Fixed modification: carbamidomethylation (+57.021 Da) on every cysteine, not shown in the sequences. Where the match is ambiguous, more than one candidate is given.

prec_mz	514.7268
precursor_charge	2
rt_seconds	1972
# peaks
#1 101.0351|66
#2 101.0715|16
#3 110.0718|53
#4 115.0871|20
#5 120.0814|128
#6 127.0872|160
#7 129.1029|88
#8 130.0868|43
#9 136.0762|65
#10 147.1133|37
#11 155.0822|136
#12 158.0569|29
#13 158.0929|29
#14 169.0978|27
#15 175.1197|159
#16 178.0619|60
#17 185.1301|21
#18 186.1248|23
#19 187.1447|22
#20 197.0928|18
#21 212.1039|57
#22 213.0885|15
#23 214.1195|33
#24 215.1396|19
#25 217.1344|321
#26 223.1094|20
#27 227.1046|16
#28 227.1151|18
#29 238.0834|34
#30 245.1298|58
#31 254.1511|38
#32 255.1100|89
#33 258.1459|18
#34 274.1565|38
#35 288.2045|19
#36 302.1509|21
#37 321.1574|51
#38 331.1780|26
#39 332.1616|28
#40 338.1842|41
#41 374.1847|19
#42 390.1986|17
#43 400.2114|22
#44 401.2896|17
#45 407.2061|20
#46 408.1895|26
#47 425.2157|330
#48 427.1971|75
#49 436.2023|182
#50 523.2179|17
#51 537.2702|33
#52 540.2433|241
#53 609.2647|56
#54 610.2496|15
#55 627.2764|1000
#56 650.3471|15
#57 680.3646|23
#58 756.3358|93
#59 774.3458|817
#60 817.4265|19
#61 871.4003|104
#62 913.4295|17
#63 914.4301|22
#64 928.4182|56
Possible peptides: {"[Carbamyl]-GGPFSDSYR": "99%"}
Mods: carbamylation on the N-terminus
Calculated monoisotopic mass: 1027.4359 Da
Bond coverage: 8 of 8
Protein's organism: Homo sapiens
Stretches of unproven order: none
Interpreted peaks:
175.1197	y1+
338.1842	y2+
425.2157	y3+
540.2433	y4+
627.2764	y5+
774.3458	y6+
871.4003	y7+
436.2023	y7++
928.4182	y8+
101.0351	b1+
158.0569	b2+
255.1100	b3+
158.0929	y1-NH3+
321.1574	y2-NH3+
407.2061	y3-H2O+
408.1895	y3-NH3+
523.2179	y4-NH3+
609.2647	y5-H2O+
610.2496	y5-NH3+
756.3358	y6-H2O+
427.1971	y7-H2O++
227.1151	a3+
127.0872	GP-CO internal
155.0822	GP internal
217.1344	PF-CO internal
245.1298	PF internal
302.1509	GPF internal
332.1616	PFS internal
120.0814	imm F
136.0762	imm Y

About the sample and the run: The sample originates from Homo sapiens. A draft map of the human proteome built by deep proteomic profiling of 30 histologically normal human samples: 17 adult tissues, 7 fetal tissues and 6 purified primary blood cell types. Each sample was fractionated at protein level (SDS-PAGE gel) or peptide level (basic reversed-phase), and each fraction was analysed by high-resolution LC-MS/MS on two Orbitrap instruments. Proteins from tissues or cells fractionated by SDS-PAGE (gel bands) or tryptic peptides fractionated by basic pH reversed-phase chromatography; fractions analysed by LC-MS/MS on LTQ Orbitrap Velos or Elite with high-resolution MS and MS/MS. Experimental condition: clinical group: histologically normal; time: adult; material: heart; extract: basic reversed-phase peptide fractionation; method: basic reversed-phase fractionation, LTQ Orbitrap Velos; fraction: 24. Protein cleavage by trypsin. MS/MS fragmentation: HCD.